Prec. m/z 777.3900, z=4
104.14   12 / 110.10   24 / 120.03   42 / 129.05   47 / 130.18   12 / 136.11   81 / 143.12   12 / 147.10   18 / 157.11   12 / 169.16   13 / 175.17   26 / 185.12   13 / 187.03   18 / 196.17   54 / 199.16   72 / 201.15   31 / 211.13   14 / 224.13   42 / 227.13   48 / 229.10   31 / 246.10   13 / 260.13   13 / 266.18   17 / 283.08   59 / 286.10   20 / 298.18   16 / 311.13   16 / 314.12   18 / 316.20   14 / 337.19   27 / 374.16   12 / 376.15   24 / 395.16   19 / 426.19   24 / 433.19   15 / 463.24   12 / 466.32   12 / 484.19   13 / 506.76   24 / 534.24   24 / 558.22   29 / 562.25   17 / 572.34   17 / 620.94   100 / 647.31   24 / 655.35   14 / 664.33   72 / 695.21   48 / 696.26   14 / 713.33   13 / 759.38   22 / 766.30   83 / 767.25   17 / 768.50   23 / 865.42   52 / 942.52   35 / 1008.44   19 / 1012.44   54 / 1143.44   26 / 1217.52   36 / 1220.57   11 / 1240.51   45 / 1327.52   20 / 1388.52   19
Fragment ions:
y1 +R: 175.17
y3 +AQ: 374.16
y4 +C(+57.02): 534.24
y5 +L: 647.31
y8 +TFL: 1008.44
y9 2+ +D: 562.25
y10 +P: 1220.57
y12 +PA: 1388.52
y13 2+ +K: 759.38
b2 +YF: 311.13
b3 +D: 426.19
b6 +AVV: 695.21
b7 +A: 766.30
y1-H2O: 157.11
y2-NH3: 286.10
a2: 283.08
H immonium: 110.10
F immonium: 120.03
Y immonium: 136.11
b6 isotope: 696.26
b7 isotope: 767.25
Call: YFDAVVAADHVQHHKPAPDTFLLC(+57.02)AQR
Est. probability: 99%
Could also be: none found
Elemental formula: C140H208N40O39S
Monoisotopic mass: 3105.5243 Da
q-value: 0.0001
Neutral mass: 3105.531 Da

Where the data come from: The sample was obtained from Salmonella phage SPN3US. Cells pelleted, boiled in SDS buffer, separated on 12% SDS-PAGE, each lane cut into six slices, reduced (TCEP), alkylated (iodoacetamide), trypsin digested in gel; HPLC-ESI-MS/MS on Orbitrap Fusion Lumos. The sample was digested using trypsin. Analysis was carried out on Orbitrap Fusion Lumos. Fragment tolerance: 0.5 m/z.